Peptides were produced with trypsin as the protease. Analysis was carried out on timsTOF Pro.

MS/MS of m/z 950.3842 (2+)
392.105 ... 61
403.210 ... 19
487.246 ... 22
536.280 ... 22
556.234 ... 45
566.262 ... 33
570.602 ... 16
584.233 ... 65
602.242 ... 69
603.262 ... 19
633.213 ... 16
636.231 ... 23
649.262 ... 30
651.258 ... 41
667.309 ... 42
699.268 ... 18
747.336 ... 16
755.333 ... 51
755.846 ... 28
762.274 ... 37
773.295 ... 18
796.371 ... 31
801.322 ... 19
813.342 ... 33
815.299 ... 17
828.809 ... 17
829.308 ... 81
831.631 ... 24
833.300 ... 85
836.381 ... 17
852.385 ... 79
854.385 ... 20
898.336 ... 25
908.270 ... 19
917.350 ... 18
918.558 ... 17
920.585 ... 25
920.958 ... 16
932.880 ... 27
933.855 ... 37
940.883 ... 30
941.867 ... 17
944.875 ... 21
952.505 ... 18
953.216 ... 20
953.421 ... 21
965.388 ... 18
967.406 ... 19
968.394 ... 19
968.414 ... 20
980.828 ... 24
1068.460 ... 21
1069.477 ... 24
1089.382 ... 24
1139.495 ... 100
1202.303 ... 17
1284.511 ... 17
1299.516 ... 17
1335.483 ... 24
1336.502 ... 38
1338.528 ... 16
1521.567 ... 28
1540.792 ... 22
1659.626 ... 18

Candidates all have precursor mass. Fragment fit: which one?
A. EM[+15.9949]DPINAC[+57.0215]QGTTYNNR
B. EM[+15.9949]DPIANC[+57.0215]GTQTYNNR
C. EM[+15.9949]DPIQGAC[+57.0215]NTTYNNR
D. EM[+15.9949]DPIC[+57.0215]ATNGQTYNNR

Best fit: D
b and y ions matched: 5 for A, 5 for B, 5 for C and 7 for D.

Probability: 0.90
Ion assignments: 833.300: b7 | 852.385: y7 | 602.242: b5 | 584.233: b5-H2O | 392.105: b3 | 667.309: y5 | 762.274: b6 | 566.262: y4 | 815.299: b7-H2O | 941.867: p-NH3 2+